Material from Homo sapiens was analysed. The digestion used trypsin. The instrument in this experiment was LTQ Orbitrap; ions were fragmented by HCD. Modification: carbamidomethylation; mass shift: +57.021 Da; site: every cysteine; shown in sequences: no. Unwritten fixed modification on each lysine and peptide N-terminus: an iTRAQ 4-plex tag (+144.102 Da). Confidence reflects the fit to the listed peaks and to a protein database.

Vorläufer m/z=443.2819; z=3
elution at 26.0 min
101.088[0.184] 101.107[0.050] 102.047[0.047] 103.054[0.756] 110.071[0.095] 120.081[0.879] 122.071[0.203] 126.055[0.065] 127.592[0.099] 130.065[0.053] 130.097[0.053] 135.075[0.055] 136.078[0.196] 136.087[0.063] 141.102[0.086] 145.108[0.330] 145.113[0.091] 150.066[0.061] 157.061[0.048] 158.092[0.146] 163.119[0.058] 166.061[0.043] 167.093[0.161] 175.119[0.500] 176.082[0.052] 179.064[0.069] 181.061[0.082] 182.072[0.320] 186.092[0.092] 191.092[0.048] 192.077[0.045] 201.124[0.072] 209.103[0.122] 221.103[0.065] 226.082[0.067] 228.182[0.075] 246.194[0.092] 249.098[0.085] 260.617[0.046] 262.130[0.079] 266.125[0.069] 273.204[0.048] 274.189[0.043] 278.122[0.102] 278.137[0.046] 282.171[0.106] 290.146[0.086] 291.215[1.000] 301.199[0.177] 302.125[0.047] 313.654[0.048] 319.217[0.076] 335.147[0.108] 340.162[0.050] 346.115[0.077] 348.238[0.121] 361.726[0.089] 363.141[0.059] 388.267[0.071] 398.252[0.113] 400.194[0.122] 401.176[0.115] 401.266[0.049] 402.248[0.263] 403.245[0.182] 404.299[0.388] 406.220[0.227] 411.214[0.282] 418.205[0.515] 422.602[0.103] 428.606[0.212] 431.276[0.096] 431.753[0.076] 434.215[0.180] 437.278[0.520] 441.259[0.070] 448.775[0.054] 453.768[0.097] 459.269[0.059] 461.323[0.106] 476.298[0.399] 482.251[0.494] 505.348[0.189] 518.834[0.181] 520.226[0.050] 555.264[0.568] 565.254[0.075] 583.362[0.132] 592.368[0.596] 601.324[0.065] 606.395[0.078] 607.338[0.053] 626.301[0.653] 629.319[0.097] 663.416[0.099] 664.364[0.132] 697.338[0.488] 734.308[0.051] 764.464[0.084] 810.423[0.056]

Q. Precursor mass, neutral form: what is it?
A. 1326.824 Da, from (m/z − 1.00728) × 3.

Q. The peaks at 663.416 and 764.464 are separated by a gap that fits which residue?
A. The distance between the peaks is 101.048, which fits the residue mass of threonine (T), 101.048.

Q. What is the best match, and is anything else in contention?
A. FKTGTTLK
Confidence in the match: confident

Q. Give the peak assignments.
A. 120.081: imm F, 145.108: cleaved tag, 273.204: y1-H2O, 274.189: y1-NH3, 291.215: y1, 361.726: b4++, 403.245: b5-H2O++, 404.299: y2, 431.276: KTG internal, 437.278: p-H2O+++, 453.768: b6-H2O++, 505.348: y3, 518.834: y7++, 606.395: y4, 663.416: y5, 764.464: y6

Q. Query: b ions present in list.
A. b4.